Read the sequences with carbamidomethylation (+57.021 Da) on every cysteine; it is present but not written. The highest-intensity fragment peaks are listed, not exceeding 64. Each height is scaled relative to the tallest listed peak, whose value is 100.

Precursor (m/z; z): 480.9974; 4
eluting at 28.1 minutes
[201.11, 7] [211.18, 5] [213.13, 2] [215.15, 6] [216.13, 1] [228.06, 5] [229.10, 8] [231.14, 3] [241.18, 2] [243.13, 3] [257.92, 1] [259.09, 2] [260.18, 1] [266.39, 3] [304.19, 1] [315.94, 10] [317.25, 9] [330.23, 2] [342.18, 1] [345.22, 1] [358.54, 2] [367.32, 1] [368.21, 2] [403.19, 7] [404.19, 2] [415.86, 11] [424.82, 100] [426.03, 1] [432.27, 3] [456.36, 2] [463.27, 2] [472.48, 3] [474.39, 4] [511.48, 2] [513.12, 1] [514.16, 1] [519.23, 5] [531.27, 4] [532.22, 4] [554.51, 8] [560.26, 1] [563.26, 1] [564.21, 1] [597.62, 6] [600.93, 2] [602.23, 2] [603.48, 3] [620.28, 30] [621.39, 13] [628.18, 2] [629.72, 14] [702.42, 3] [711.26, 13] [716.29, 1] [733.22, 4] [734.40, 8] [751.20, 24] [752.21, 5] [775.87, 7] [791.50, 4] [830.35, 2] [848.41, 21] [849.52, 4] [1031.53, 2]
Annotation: 215.15 [a_2], 243.13 [b_2], 266.39 [y_4++], 315.94 [y_5++], 403.19 [y_3], 404.19 [y_3 M+1], 531.27 [y_4], 554.51 [y_14-H2O+++], 620.28 [y_11-H2O++], 629.72 [y_11++], 711.26 [y_12++]
Interpretation: LEEEYGGRIEDVKVER, probability 0.99
Molecular formula: C82H133N23O30
Calculated mass: 1919.9589 Da
Precursor mass error: +0.8 ppm
Matched intensity: 24%
Bonds covered: 6 of 15
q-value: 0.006
Source protein: ATP-dependent protease PrkA (prkA, P39134)
Protein positions: 174-189
Protein's organism: Bacillus subtilis
Measured neutral mass: 1919.960 Da
Order taken from the database: L1-E2, G6-D11, V14-R16

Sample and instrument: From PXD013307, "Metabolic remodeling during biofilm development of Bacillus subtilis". The sample material stems from Bacillus subtilis subsp. subtilis NCIB 3610 = ATCC 6051 = DSM 10. Sample conditions: strain: NCIB 3610; material: pellicle biofilm cells; time: 28 h. Digested with trypsin. Fragmented using HCD. Expect fragment mass errors of up to 0.5 m/z.